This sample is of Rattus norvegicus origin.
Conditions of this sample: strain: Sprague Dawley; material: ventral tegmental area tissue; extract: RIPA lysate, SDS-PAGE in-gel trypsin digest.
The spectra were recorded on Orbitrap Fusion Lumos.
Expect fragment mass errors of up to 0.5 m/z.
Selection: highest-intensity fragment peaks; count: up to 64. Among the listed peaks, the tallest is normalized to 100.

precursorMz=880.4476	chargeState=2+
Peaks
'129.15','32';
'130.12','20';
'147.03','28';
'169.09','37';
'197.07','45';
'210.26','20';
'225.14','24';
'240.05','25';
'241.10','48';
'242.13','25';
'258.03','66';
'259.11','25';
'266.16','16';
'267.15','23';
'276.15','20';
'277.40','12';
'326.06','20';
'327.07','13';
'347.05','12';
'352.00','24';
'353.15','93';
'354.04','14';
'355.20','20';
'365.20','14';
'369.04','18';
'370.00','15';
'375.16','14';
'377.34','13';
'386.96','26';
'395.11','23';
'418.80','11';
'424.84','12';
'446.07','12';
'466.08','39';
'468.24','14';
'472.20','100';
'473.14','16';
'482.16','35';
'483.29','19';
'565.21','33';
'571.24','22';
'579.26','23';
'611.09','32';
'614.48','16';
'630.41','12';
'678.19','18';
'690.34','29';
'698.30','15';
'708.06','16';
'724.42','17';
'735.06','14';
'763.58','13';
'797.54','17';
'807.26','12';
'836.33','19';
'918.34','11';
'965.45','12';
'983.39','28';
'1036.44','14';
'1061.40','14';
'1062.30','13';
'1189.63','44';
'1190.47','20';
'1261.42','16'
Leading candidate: (-nh3)-QLQEELAEHQVPVEK
Reliability: 99%
Modified residues: ammonia loss on the N-terminus; Calculated mass: 1758.8788 Da; Precursor mass error: +1.0 ppm; Matched intensity: 45%; Backbone bonds with an ion: 13 of 14; Organism: Rattus norvegicus; Neutral mass: 1758.881 Da
What each peak is: y1-H2O+ = 129.15 | y1+ = 147.03 | a2+ = 197.07 | b2+ = 225.14 | y2-H2O+ = 258.03 | y2+ = 276.15 | b3+ = 353.15 | b3+ isotope = 354.04 | y3+ = 375.16 | y7++ = 418.80 | y4+ = 472.20 | y4+ isotope = 473.14 | b4+ = 482.16 | y5+ = 571.24 | b5+ = 611.09 | b6+ = 724.42 | y7+ = 836.33 | y8+ = 965.45 | y9+ = 1036.44 | b9+ = 1061.40 | b10+ = 1189.63 | b10+ isotope = 1190.47